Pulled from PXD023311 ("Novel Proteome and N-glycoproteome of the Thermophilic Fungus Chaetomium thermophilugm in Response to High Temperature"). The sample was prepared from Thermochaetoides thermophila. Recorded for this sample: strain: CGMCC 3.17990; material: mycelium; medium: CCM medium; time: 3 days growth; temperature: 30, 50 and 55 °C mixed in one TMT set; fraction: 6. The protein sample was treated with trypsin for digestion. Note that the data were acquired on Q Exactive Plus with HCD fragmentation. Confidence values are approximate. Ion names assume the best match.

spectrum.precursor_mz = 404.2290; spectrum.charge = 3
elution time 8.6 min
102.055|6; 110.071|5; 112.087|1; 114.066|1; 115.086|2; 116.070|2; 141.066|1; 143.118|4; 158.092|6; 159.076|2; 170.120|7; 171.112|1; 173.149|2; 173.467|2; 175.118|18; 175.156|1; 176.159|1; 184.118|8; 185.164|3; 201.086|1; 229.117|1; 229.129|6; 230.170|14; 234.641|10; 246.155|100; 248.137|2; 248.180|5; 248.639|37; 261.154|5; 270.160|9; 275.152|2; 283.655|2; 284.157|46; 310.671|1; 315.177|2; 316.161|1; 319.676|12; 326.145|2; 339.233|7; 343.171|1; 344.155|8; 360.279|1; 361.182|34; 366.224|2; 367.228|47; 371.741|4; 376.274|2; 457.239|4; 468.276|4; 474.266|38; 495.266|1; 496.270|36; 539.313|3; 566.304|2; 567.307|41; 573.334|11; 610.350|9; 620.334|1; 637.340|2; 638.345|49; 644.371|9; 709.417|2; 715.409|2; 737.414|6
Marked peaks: 175.118 -> y1, 246.155 -> y2, 361.182 -> y3, 474.266 -> y4, 573.334 -> y5, 644.371 -> y6, 715.409 -> y7, 367.228 -> b1, 184.118 -> b1^2, 496.270 -> b2, 248.639 -> b2^2, 567.307 -> b3, 284.157 -> b3^2, 638.345 -> b4, 319.676 -> b4^2, 737.414 -> b5, 158.092 -> y1-17, 229.129 -> y2-17, 343.171 -> y3-18, 344.155 -> y3-17, 457.239 -> y4-17, 275.152 -> b3-18^2, 620.334 -> b4-18, 310.671 -> b4-18^2, 339.233 -> a1, 468.276 -> a2, 539.313 -> a3, 610.350 -> a4, 709.417 -> a5, 143.118 -> internal AV-28, 171.112 -> internal AV, 201.086 -> internal EA, 229.117 -> internal LN[Deamidated], 102.055 -> immonium E, 110.071 -> immonium H, 112.087 -> immonium R-17, 230.170 -> whole tag
Ranked matches:
1. [TMT6plex]-HEAAVLN[Deamidated]AR - 99%
Mods: a TMT 6/10/11-plex tag on the N-terminus and deamidation on N7; Elemental formula: C49[13C]4H88N15[15N]O16; Calculated monoisotopic mass: 1209.6669 Da; Explained intensity: 89%; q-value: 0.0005; From protein: NADH-ubiquinone oxidoreductase 78 kDa subunit, mitochondrial (CTHT_0005960, G0RYA1); Stretches of unproven order: none